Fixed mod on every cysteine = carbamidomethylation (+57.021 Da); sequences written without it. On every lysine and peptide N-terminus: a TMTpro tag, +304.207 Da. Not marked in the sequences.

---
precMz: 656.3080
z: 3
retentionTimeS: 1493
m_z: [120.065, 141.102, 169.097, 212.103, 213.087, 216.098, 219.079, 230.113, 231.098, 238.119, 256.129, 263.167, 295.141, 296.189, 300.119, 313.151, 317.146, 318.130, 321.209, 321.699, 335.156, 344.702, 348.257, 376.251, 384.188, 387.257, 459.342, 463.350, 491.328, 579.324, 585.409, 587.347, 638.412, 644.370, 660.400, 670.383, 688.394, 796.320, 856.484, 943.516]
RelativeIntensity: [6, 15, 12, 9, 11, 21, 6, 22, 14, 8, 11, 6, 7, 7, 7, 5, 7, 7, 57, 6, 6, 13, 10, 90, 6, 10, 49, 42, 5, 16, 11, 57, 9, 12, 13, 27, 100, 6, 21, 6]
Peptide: APNTPASGANGDGSMSQT (90%)
Mods: only the fixed ones; Elemental formula: C72[13C]7H128N22[15N]2O32S; Precursor error: -0.1 ppm; Explained intensity: 65%; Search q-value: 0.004; Organism: Achromobacter lyticus; Neutral mass: 1965.902 Da; Stretches of unproven order: P2-N3, P5-A6, G8-M15, S16-Q17
Peak labels:
  688.394 b4
  376.251 b1
  587.347 b3
  670.383 b4-H2O
  230.113 y2-H2O
  856.484 b6
  216.098 internal NT
  141.102 internal PA-CO
  231.098 y2-NH3
  660.400 a4
  169.097 internal PA
  256.129 internal PAS
  348.257 a1
  212.103 internal PN
  238.119 internal PAS-H2O
  295.141 internal PNT-H2O
  317.146 y3-H2O
  318.130 y3-NH3
  384.188 internal NTPA
  943.516 b7
  120.065 y1
  335.156 y3
  219.079 internal SM
  313.151 internal PNT

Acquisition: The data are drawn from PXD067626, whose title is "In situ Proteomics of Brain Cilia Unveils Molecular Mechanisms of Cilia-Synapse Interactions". The material is from Mus musculus. Cleavage enzyme: trypsin. Fragment ions were generated by HCD.